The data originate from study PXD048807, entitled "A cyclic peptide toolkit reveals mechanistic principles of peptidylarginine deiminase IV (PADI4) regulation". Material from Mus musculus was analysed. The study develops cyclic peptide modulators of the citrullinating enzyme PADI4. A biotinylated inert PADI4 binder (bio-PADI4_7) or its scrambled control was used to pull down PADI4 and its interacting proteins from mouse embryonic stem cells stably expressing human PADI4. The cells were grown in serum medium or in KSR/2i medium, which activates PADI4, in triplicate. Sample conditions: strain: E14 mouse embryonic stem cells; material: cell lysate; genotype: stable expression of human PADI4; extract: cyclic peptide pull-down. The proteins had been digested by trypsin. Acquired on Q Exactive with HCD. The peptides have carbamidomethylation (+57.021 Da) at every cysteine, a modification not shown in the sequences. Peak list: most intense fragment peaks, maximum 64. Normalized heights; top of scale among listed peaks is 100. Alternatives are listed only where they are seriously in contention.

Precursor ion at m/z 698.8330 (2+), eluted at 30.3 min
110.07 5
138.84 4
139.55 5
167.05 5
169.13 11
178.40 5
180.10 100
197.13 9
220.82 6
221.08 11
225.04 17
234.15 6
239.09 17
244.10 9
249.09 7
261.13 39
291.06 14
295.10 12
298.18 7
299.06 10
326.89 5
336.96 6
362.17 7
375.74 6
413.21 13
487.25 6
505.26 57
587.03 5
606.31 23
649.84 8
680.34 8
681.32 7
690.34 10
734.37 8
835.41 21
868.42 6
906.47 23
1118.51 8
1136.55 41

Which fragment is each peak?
{"y2 +SK": 234.15, "y5 +PSS": 505.26, "y6 +T": 606.31, "y7 +Q": 734.37, "y8 +T": 835.41, "y11 +TEA": 1136.55, "b2 +LM(+15.99)": 261.13, "b3 +T": 362.17, "y5-H2O": 487.25, "b2-CH4SO": 197.13, "b3-CH4SO": 298.18, "internal M(+15.99)T": 249.09}

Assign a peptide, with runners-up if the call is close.
LM(+15.99)TEATQTPSSSK
Estimated confidence: confident
Close rivals: -